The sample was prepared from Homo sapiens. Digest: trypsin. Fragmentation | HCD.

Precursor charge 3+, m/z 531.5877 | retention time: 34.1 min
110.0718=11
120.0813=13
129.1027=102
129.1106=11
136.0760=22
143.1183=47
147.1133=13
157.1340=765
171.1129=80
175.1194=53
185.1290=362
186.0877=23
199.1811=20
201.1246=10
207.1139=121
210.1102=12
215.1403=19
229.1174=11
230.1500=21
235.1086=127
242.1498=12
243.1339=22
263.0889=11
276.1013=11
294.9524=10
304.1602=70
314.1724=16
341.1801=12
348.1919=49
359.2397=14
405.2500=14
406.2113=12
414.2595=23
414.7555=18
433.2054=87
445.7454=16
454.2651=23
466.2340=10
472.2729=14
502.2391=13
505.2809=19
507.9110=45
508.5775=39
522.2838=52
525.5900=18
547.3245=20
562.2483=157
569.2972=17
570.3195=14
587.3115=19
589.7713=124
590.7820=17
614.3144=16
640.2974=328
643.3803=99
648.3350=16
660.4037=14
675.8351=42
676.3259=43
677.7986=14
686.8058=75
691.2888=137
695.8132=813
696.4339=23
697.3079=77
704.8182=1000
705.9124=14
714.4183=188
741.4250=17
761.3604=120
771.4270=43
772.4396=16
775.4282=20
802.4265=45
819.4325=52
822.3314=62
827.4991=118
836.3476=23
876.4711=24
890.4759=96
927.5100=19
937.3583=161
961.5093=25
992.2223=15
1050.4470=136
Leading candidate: ALETKLDMEEEER - very high, 99%
Chemical formula: C65H109N17O27S; Intensity explained: 68%; From protein: Kinesin-like protein KIF3A (KIF3A, Q9Y496); Residues: 432-444; Order not shown by the fragments: none
Peak labels: a(2) = 157.1340, y(1) = 175.1194, b(2) = 185.1290, int. LD-CO = 201.1246, int. LE-CO = 215.1403, int. LD = 229.1174, int. TK = 230.1500, int. LE = 243.1339, y(2) = 304.1602, b(3) = 314.1724, y(3) = 433.2054, y(12)(3+) = 507.9110, precursor-H2O(3+) = 525.5900, y(4) = 562.2483, y(9)(2+) = 589.7713, y(10)(2+) = 640.2974, y(5) = 691.2888, y(11)-H2O(2+) = 695.8132, y(11)(2+) = 704.8182, y(12)(2+) = 761.3604, b(7) = 771.4270, y(6) = 822.3314, y(7) = 937.3583, y(8) = 1050.4470